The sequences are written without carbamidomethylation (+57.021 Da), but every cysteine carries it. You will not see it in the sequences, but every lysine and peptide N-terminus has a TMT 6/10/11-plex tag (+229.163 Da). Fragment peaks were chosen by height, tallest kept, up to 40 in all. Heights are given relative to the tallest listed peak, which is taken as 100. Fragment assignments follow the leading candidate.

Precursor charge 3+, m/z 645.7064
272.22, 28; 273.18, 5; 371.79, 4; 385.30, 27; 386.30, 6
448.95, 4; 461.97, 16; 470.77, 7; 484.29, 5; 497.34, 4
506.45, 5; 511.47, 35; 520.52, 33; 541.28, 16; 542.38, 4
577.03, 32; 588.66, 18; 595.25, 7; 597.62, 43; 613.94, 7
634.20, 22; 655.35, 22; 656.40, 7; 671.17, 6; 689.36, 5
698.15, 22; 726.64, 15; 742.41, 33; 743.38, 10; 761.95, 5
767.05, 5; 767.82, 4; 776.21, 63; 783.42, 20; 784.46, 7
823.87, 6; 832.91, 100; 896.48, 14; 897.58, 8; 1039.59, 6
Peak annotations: 272.22 -> y2 | 385.30 -> y3 | 484.29 -> y4 | 541.28 -> y5 | 655.35 -> y6 | 783.42 -> y7 | 896.48 -> y8 | 448.95 -> y8^2+ | 597.62 -> y11^2+ | 595.25 -> b3 | 742.41 -> b4 | 371.79 -> b4^2+ | 470.77 -> b6^2+ | 1039.59 -> b7 | 520.52 -> b7^2+ | 577.03 -> b8^2+ | 698.15 -> b10^2+ | 726.64 -> b11^2+ | 776.21 -> b12^2+ | 832.91 -> b13^2+ | 461.97 -> b6-H2O^2+ | 511.47 -> b7-H2O^2+ | 767.05 -> b12-H2O^2+ | 588.66 -> y11-H2O^2+ or y11-NH3^2+ | 386.30 -> y3 isotope | 542.38 -> y5 isotope | 656.40 -> y6 isotope | 743.38 -> b4 isotope | 784.46 -> y7 isotope | 897.58 -> y8 isotope
Possible identities:
  HDLFPTVIQNGVLPR, 99%
Modifications: only the fixed ones; Formula: C86[13C]4H144N23[15N]O23; Intensity explained: 90%; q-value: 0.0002; Source protein: Bifunctional protein FolD (PAPYR_7243, A0ABQ8UHG2); Organism: Paratrimastix pyriformis; Measured neutral mass: 1934.097 Da

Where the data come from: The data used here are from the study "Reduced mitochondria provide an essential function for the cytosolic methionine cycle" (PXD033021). Sample organism: Paratrimastix pyriformis. Differential centrifugation fractions (9 pellets plus cytosol); SP3 trypsin digestion; TMT10plex labelling; pooled and high-pH reversed-phase fractionated into 8 fractions; nanoLC on 50 cm EASY-Spray column, Orbitrap Fusion SPS-MS3. Recorded for this sample: material: cells; tmt channels: differential centrifugation subcellular fractions (LOPIT). The proteins were cleaved with trypsin. MS instrument: Orbitrap Fusion | fragmentation: CID. The fragment scans are low resolution (about ±0.5 m/z).